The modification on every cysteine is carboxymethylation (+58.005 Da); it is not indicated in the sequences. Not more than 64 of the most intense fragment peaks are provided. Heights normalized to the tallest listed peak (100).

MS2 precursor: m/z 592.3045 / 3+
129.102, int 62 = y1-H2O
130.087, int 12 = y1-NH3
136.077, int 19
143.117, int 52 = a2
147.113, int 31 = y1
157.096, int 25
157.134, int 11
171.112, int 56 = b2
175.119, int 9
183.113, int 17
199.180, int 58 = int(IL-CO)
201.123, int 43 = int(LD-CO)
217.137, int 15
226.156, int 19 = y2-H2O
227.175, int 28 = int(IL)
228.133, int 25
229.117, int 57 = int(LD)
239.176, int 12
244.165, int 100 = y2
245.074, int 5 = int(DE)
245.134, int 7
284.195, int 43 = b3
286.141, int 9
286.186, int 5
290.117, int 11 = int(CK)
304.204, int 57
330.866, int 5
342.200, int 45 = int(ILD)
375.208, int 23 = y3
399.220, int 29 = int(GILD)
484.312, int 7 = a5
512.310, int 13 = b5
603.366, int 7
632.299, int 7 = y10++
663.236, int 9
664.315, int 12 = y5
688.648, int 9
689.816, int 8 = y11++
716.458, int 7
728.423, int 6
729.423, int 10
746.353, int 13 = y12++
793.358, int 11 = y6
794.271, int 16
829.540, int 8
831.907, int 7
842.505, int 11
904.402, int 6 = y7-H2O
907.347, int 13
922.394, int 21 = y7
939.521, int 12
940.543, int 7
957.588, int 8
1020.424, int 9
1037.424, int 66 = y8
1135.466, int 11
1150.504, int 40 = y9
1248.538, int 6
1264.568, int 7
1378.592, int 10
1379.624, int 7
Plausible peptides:
  LGILDLLDEECKMPK, probability 99%
PTMs: only the fixed ones
Precursor error: +1.4 ppm
Bond coverage: 12 of 14
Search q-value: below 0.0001
Measured neutral mass: 1773.892 Da
Order not fixed by the main ion series: L1-G2, C11-K12

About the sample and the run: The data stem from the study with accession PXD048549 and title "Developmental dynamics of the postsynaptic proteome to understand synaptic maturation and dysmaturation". The study's record names Callithrix jacchus and Mus musculus. The study tracks how the protein composition of the postsynaptic density changes during brain development in mice (2 to 12 weeks) and common marmosets (0 to 24 months) using label-free proteomics of purified postsynaptic density fractions. This dataset holds a single marmoset brain run, so it supports no within-dataset comparison. The sample: health: normal; time: adult; extract: postsynaptic density fraction. Proteolytic enzyme: trypsin. The instrument in this experiment was Q Exactive HF-X; ions were fragmented by HCD.